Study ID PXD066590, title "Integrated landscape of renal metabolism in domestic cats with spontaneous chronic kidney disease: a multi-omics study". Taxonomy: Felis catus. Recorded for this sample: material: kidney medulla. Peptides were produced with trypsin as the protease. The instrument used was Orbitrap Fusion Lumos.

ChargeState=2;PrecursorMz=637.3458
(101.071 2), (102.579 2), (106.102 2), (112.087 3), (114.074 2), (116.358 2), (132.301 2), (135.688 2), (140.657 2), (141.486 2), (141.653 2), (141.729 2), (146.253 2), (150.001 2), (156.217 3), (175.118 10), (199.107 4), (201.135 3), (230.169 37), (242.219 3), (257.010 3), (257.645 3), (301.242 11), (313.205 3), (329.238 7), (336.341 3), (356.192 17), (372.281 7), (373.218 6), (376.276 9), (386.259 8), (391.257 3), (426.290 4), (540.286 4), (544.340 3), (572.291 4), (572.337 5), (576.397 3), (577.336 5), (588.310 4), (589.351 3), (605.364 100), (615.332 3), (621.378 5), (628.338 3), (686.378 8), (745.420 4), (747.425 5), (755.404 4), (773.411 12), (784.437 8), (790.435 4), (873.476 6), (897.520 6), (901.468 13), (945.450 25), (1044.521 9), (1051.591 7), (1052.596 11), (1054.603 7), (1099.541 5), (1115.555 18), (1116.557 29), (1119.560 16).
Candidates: {"(tmt)-VGWNSQPTR": "99%"}
Calculated monoisotopic mass: 1272.6778 Da; Cleavages seen: 7 of 8; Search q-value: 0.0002; Protein's organism: Felis catus; Observed mass: 1272.677 Da; Residues the ladder does not order: P7-T8
Identified fragments: imm. Q (101.071), imm. R-NH3 (112.087), y1+ (175.118), intact tag (230.169), a1+ (301.242), b1+ (329.238), y3-NH3+ (356.192), y3+ (373.218), b2+ (386.259), a3+ (544.340), b3+ (572.337), y5+ (588.310), p-H2O++ (628.338), b4+ (686.378), a5+ (745.420), b5-H2O+ (755.404), b5+ (773.411), a6+ (873.476), b6+ (901.468), y8+ (945.450)